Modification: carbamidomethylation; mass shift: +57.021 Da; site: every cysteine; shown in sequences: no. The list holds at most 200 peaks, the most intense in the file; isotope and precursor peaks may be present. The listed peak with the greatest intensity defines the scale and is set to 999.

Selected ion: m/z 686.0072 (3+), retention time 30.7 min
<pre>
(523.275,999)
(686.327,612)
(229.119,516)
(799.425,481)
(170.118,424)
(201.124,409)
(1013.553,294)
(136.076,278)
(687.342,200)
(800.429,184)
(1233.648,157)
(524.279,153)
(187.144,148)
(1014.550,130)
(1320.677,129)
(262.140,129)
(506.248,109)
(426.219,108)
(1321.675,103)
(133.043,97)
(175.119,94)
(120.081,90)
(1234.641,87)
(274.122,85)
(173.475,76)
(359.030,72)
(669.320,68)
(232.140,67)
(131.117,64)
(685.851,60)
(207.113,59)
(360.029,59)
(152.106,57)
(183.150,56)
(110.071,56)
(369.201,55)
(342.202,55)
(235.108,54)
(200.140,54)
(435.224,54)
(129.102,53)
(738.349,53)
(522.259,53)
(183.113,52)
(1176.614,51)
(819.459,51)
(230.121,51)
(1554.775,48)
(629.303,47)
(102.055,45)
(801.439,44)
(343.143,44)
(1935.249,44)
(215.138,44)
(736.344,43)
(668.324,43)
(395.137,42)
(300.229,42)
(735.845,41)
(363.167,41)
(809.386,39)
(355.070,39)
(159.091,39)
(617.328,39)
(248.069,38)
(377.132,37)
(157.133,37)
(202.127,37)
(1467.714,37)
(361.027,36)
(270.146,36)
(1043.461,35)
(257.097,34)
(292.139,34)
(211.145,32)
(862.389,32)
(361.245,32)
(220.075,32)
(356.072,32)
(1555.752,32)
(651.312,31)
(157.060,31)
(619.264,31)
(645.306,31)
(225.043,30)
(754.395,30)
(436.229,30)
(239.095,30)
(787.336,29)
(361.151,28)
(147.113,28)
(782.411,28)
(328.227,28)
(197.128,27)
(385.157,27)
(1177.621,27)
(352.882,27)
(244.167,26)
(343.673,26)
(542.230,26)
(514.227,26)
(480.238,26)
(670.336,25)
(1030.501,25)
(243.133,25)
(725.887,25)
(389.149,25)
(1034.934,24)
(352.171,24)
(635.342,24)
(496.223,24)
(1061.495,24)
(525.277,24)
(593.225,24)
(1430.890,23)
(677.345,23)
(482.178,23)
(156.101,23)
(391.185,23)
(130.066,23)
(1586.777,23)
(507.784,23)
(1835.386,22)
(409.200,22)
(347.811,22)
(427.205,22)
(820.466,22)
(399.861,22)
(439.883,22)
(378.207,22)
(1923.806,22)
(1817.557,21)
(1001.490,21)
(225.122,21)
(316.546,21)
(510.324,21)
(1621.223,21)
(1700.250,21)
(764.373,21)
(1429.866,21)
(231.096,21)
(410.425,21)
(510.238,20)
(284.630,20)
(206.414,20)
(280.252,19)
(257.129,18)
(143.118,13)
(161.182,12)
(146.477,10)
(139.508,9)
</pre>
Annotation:
102.055 → imm(E)
110.071 → imm(H)
120.081 → imm(F)
133.043 → imm(C(cam))
136.076 → imm(Y)
175.119 → y1+
201.124 → a2+
202.127 → a2+ isotope
207.113 → int(SF-CO)
215.138 → int(EL-CO)
220.075 → int(CS-CO)
225.122 → int(EL-H2O)
229.119 → b2+
230.121 → b2+ isotope
232.140 → y2+
235.108 → int(SF)
243.133 → int(EL)
248.069 → int(CS)
262.140 → y5++
274.122 → int(LC)
292.139 → int(PGH)
300.229 → int(K[hydroxyisobutyryl]I-CO)
328.227 → int(K[hydroxyisobutyryl]I)
342.202 → b3+
343.673 → y6++
352.171 → y3-NH3+
369.201 → y3+
377.132 → int(CSF-H2O)
395.137 → int(CSF)
409.200 → y4-NH3+
426.219 → y4+
435.224 → int(GYK[hydroxyisobutyryl])
436.229 → int(GYK[hydroxyisobutyryl]) isotope
506.248 → y5-NH3+
522.259 → int(SGYK[hydroxyisobutyryl])
523.275 → y5+
524.279 → y5+ isotope
525.277 → y5+ 2nd isotope
617.328 → y10++
629.303 → b10++
669.320 → y6-NH3+
736.344 → b6+
782.411 → y7-NH3+
799.425 → y7+
800.429 → y7+ isotope
801.439 → y7+ 2nd isotope
862.389 → b8-H2O+
1013.553 → y8+
1014.550 → y8+ isotope
1043.461 → b9+
1176.614 → y9+
1177.621 → y9+ isotope
1233.648 → y10+
1234.641 → y10+ isotope
1320.677 → y11+
1321.675 → y11+ isotope
1467.714 → y12+
1554.775 → y13+
Peptide candidates:
* VELCSFSGYK[hydroxyisobutyryl]IYPGHGR, good, 90%
Mods: hydroxyisobutyrylation on K10
Calculated monoisotopic mass: 2054.9884 Da
Share of listed intensity explained: 60%
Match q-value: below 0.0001
Protein's organism: Mus musculus
Neutral mass: 2055.000 Da

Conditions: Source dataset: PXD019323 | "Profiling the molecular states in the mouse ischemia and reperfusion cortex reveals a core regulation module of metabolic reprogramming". In terms of species, the sample is from Mus musculus. The proteins underwent trypsin digestion. The spectra come from Q Exactive Plus, and fragmentation was by HCD.